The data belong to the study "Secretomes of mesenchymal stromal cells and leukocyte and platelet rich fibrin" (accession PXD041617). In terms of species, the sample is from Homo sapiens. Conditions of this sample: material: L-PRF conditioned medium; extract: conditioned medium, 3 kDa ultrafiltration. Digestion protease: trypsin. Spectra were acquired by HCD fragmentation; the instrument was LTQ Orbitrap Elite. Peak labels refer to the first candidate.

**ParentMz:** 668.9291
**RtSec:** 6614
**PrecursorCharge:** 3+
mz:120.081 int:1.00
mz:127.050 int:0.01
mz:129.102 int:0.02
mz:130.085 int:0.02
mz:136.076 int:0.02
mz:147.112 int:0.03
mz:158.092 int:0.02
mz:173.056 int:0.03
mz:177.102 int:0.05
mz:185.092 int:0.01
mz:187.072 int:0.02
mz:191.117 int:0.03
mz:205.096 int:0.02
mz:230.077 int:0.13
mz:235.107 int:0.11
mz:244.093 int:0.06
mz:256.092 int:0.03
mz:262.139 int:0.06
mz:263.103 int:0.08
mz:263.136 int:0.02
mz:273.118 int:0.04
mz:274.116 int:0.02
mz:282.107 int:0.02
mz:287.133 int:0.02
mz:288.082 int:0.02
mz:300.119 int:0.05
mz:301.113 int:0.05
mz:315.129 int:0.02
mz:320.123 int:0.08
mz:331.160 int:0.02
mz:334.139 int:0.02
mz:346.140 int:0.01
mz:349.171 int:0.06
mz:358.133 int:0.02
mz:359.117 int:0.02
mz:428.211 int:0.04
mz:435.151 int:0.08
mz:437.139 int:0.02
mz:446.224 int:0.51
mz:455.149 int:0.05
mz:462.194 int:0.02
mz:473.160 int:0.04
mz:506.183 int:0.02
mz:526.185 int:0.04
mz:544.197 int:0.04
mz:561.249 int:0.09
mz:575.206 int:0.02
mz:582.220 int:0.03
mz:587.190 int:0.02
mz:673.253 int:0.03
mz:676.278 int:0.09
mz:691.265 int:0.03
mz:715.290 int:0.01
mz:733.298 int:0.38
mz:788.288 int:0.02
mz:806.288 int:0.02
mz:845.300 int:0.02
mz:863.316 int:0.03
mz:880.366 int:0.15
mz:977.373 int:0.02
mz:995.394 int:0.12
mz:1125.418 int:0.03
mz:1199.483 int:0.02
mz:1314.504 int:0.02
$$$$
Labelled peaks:
mz,ion
120.081,immonium F
129.102,y1-H2O
130.085,y1-NH3
147.112,y1
173.056,internal GD
177.102,internal GF-CO
185.092,internal PS
187.072,internal DA
205.096,internal GF
230.077,b3
235.107,internal FD-CO
244.093,internal GDA
262.139,y2
263.103,internal FD
273.118,a4
282.107,internal DPS-H2O
288.082,internal GDD
300.119,internal DPS
301.113,b4
315.129,internal AGDA
320.123,internal FDG
331.160,y3-H2O
334.139,internal DAF
349.171,y3
358.133,b5
359.117,internal DAGD
428.211,y4-H2O
435.151,internal DGFD
446.224,y4
455.149,b6-H2O
473.160,b6
526.185,b7-H2O
544.197,b7
561.249,y5
673.253,b8-H2O
676.278,y6
691.265,b8
715.290,y7-H2O
733.298,y7
788.288,b9-H2O
806.288,b9
845.300,b10-H2O
863.316,b10
880.366,y8
977.373,y9-H2O
995.394,y9
1125.418,b12
1199.483,y11
1314.504,y12
Putative IDs:
1. GGDAGDAFDGFDFGDDPSDK	0.99
Molecular formula: C85H113N21O36; Calculated monoisotopic mass: 2003.7657 Da; Error: -0.1 ppm; Intensity explained: 93%; Backbone bonds with an ion: 17 of 19; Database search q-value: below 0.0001; From protein: Fibrinogen gamma chain (FGG, P02679); Protein's organism: Homo sapiens; Cleavage: one end was not made by the enzyme